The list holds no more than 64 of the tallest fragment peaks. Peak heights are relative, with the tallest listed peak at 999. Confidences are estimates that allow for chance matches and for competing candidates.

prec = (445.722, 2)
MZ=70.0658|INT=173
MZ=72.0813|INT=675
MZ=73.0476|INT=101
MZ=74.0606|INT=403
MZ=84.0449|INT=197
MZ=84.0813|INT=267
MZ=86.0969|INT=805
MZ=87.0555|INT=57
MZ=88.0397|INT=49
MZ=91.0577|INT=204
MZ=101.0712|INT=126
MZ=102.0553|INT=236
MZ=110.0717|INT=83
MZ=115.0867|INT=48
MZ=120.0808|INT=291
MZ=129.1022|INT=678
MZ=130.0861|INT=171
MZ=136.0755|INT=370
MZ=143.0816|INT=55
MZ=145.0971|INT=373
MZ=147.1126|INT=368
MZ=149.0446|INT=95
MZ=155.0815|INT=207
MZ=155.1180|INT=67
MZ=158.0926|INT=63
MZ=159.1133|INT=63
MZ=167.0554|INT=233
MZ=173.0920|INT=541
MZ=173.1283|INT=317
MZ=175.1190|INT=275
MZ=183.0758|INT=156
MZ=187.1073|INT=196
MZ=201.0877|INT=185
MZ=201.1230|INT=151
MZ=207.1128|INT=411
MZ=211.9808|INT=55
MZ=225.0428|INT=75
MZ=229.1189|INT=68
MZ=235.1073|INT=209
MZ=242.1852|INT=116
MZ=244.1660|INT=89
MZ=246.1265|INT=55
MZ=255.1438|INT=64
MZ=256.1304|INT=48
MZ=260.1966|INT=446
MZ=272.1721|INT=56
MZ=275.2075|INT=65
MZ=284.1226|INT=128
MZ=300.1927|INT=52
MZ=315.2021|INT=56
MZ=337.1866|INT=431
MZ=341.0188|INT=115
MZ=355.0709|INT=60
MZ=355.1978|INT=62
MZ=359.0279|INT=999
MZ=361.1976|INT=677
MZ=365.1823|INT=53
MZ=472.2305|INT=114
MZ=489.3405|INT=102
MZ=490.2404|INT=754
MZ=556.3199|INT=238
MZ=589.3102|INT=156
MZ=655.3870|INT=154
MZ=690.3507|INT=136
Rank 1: EATVEWR (very strong, 99%)
Mods: none
Calculated monoisotopic mass: 889.4294 Da
Intensity explained: 33%
Bonds covered: 5 of 6
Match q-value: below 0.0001
Protein match: Obscurin (Obscn, A2AAJ9)
Protein positions: 4421-4427
Taxon: Mus musculus
Observed mass: 889.429 Da
Identified fragments:
| m/z | ion |
|---|---|
| 490.2404 | y3 |
| 361.1976 | y2 |
| 72.0813 | Imm-V |
| 173.0920 | a2 |
| 74.0606 | Imm-T |
| 175.1190 | y1 |
| 102.0553 | a1 |
| 84.0449 | Imm-E-H2O |
| 201.0877 | b2 |
| 183.0758 | b2-H2O |
| 589.3102 | y4 |
| 690.3507 | y5 |
| 284.1226 | b3-H2O |
| 472.2305 | y3-H2O |
| 158.0926 | y1-NH3 |

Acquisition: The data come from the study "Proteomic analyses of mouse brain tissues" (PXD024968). The material is from Mus musculus. Tissue proteins run briefly into an SDS-PAGE gel, single band excised, trypsin digested; label-free shotgun LC-MS/MS on a Q Exactive HF; Mascot search against mouse SwissProt. The peptides result from digestion with trypsin. Note that the data were acquired on Q Exactive HF with HCD fragmentation.